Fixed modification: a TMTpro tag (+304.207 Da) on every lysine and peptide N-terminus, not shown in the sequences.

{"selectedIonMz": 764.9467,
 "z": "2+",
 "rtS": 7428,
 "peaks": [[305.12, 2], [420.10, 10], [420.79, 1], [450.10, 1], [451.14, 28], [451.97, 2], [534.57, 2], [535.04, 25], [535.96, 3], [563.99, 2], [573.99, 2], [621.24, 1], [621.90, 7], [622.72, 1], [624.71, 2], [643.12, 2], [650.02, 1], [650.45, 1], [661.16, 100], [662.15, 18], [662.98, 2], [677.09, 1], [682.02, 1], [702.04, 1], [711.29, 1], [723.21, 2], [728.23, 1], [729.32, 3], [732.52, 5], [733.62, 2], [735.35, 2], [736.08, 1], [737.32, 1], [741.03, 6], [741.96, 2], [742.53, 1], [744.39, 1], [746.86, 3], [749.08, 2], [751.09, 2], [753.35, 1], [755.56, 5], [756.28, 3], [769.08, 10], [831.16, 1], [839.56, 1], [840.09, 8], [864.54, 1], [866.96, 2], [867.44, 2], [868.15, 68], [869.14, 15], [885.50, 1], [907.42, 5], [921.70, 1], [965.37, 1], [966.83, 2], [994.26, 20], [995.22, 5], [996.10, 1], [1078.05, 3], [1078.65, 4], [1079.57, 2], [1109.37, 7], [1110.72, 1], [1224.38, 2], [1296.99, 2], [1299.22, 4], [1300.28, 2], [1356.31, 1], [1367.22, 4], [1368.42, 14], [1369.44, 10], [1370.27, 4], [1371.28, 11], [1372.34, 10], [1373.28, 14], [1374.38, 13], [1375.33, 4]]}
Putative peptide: DDSFVPLK
Assignment confidence: high, 99%
Mods: only the fixed ones | Chemical formula: C58[13C]14H115N11[15N]4O20 | Calculated monoisotopic mass: 1527.8794 Da | Mass error: -0.4 ppm | Explained intensity: 66% | Neutral mass: 1527.879 Da
Ions assigned: y3 = 661.16, b5 = 868.15, y1 = 451.14, b2 = 535.04, y6 = 994.26, y3 isotope = 662.15, b5 isotope = 869.14, b4 = 769.08, b1 = 420.10, a5 = 840.09, y7 = 1109.37, b3 = 621.90, a4 = 741.03, y6 isotope = 995.22, y5 = 907.42, b2 isotope = 535.96, y2 = 563.99, b4-H2O = 751.09, y1 isotope = 451.97, b3 isotope = 622.72

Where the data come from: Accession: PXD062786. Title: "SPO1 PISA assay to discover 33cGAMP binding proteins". Organism: Bacillus phage SPO1. Conditions of this sample: material: phage-infected cell lysate; extract: soluble protein after heat treatment (PISA); multiplexed conditions: buffer control, 3′3′-cGAMP 200 µM, 3′3′-cGG 200 µM; heat gradient 48–58 °C. Peptides were generated by digestion with trypsin. Spectra from Orbitrap Eclipse, fragmentation method CID. Low-resolution MS/MS; allow 0.5 m/z on fragment masses.